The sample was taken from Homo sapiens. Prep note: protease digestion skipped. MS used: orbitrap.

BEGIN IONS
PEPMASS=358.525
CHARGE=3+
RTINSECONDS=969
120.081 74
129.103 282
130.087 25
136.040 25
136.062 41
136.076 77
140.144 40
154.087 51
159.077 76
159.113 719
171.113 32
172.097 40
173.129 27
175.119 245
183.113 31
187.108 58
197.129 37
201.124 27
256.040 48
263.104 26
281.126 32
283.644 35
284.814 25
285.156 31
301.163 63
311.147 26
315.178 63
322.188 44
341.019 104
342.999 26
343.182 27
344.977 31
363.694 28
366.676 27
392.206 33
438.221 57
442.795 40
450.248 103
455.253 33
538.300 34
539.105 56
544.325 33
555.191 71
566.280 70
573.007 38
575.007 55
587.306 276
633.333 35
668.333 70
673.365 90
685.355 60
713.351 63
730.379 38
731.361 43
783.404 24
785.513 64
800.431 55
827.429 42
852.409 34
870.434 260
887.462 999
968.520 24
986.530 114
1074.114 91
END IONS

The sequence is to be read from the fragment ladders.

Precursor: m/z 358.525; charge: 3+; neutral mass: 1072.553 Da.

The y-ion series, read from the C-terminus, with a start of 19.018 (water plus a proton):
y1 175.119: +156.101 = R
y2 322.188: +147.069 = F
y3 450.248: +128.060 = Q
y4 587.306: +137.058 = H
y6 800.431: +213.125 = tentatively G + R, or N + V, order unknown
y7 887.462: +87.031 = S
y8 986.530: +99.068 = V
Subtract the last y ion from the whole peptide (MH+): 87.03 = S

These steps get as far as SVS{213.125}HQFR, leaving the gaps open.

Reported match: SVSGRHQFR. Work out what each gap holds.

213.125: GR, 213.123 by calculation
Its calculated mass is 1072.553 Da, and the precursor gives 1072.553.

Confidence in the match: very strong
Ion assignments:
* 120.081 = F immonium
* 159.113 = a2
* 175.119 = y1
* 187.108 = b2
* 301.163 = int(SGR)
* 322.188 = y2
* 363.694 = y5-NH3²⁺
* 392.206 = y6-NH3²⁺
* 438.221 = int(SGRH)
* 450.248 = y3
* 587.306 = y4
* 783.404 = y6-NH3
* 800.431 = y6
* 870.434 = y7-NH3
* 887.462 = y7
* 968.520 = y8-H2O
* 986.530 = y8